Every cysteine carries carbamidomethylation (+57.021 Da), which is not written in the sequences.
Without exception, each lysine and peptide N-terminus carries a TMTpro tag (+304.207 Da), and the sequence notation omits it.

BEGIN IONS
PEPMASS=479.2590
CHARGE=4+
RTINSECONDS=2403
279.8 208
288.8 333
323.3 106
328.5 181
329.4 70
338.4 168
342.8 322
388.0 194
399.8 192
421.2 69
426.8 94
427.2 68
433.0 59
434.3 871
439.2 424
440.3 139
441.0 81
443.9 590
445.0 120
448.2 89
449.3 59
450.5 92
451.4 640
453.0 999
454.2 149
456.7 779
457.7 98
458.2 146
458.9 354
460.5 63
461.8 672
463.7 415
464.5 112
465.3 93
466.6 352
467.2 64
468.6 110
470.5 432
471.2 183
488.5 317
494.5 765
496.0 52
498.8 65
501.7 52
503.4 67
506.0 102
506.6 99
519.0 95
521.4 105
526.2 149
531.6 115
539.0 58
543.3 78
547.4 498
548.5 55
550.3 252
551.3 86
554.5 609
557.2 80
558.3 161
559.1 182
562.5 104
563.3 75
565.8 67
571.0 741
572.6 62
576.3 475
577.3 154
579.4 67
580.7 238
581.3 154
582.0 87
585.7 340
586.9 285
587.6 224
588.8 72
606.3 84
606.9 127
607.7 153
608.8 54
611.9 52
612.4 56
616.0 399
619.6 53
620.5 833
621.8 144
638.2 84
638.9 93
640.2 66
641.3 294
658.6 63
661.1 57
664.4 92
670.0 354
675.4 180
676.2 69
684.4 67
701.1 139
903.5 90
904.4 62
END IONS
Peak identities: 288.8: y4++; 338.4: y5++ or y2; 342.8: b3++; 388.0: y6++; 399.8: b4++; 421.2: y3-H2O; 434.3: b1; 439.2: y3; 440.3: y3 M+1; 456.7: y11+++ or b5++; 494.5: y12+++; 506.6: b6++; 547.4: b2; 548.5: b2 M+1; 559.1: y9++; 571.0: b7++; 576.3: y4; 577.3: y4 M+1; 616.0: y10++; 620.5: b8++; 670.0: b9++; 675.4: y5; 676.2: y5 M+1; 903.5: y7; 904.4: y7 M+1
First choice: EIHNNVEVVHTYR
Chance of being right: 99%
Modified residues: only the fixed ones; Calculated monoisotopic mass: 1913.0080 Da; Mass error: -0.6 ppm; Cleavages seen: 9 of 12; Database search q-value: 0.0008; Protein match: Protein NDRG1 (Ndrg1, Q62433); Residues: 200-212; Observed mass: 1913.007 Da; Peptide ends: one end was not made by the enzyme; Stretches of unproven order: N5-V6, T11-R13

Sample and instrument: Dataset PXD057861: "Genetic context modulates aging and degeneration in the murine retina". Origin (species): Mus musculus. Experimental condition: material: retina; mixed conditions: nine mouse strains at 4, 12 and 18 months, both sexes, plus pooled carrier channel. The enzyme used for digestion was trypsin. Tandem mass spectra were obtained on Orbitrap Eclipse by means of CID fragmentation. Low-resolution MS/MS; allow 0.5 m/z on fragment masses.